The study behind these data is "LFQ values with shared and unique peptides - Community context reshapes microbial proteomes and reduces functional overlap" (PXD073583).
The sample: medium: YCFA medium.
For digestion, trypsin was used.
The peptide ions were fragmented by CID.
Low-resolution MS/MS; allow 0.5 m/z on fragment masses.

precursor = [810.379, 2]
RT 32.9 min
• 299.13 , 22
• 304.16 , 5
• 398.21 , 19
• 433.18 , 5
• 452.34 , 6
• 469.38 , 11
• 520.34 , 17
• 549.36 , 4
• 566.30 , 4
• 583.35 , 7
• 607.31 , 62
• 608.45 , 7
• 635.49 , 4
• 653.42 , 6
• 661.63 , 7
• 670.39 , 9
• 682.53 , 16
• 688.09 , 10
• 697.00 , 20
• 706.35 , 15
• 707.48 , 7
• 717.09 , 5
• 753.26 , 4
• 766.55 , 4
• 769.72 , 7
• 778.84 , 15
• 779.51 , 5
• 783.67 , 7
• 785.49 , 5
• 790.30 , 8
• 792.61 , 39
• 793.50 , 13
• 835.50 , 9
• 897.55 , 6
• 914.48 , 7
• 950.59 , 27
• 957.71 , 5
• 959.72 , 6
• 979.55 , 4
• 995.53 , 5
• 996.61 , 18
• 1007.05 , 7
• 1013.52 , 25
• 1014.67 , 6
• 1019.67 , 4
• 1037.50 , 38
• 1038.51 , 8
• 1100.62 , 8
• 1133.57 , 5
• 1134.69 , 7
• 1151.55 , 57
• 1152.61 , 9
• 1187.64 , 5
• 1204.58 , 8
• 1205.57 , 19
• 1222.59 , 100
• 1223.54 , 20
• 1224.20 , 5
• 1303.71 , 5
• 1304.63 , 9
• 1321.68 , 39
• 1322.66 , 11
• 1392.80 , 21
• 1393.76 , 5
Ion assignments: 304.16 -> y2 +ER, 433.18 -> y3 +E, 520.34 -> y4 +S, 607.31 -> y5 +S, 706.35 -> y6 +V, 835.50 -> y7 +E, 950.59 -> y8 +D, 1037.50 -> y9 +S, 1151.55 -> y10 +N, 1222.59 -> y11 +A, 1321.68 -> y12 +V, 1392.80 -> y13 +A, 697.00 -> y13 2+, 299.13 -> b3 +NLA, 398.21 -> b4 +V, 469.38 -> b5 +A, 583.35 -> b6 +N, 670.39 -> b7 +S, 785.49 -> b8 +D, 914.48 -> b9 +E, 1013.52 -> b10 +V, 1100.62 -> b11 +S, 1187.64 -> b12 +S, 1133.57 -> y10-H2O, 1204.58 -> y11-H2O, 1205.57 -> y11-NH3, 1303.71 -> y12-H2O, 1304.63 -> y12-NH3, 688.09 -> y13-H2O 2+, 452.34 -> b5-NH3, 566.30 -> b6-NH3, 653.42 -> b7-NH3, 897.55 -> b9-NH3, 995.53 -> b10-H2O, 996.61 -> b10-NH3, 608.45 -> y5 M+1, 707.48 -> y6 M+1, 1014.67 -> b10 M+1, 1038.51 -> y9 M+1, 1152.61 -> y10 M+1, 1223.54 -> y11 M+1, 1322.66 -> y12 M+1, 1393.76 -> y13 M+1
Proposed peptide: NLAVANSDEVSSEER
Match probability: 0.99
Other possibilities: none in contention
Modified residues: none
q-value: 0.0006
Order not shown by the fragments: N1-L2, E14-R15